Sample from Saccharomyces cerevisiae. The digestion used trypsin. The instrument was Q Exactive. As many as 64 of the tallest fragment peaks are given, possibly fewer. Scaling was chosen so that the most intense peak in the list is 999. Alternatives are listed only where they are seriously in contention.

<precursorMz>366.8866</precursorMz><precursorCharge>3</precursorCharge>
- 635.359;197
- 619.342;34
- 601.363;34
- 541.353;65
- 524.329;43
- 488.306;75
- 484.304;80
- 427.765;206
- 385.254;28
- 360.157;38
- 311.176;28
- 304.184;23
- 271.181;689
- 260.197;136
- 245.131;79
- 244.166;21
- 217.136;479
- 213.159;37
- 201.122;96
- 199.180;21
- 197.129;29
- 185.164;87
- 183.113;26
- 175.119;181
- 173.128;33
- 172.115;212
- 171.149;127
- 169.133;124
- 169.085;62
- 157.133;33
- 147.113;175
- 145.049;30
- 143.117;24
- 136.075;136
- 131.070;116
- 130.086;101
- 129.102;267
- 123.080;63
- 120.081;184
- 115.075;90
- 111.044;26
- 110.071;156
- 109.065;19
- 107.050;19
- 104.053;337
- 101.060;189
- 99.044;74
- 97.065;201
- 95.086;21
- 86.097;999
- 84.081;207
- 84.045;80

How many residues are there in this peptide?
The peptide has 9 residues.

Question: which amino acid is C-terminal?
Arginine (R).

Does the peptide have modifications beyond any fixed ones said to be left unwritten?
No modification to report.

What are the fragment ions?
mz,ion
175.12,y1
541.35,y4
271.18,y4(2+)
427.77,y7(2+)
484.30,y8(2+)
245.13,b2
524.33,y4-NH3
217.14,a2
185.16,IV-CO internal
213.16,IV internal
86.10,imm(L/I)
104.05,imm(M)

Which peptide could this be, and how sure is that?
MIVVDPLRR (prob. 0.95)

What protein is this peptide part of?
Serine/threonine-protein kinase KIN2 (KIN2, P13186), residues 357 to 365.

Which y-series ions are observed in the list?
y1, y4, y7 and y8.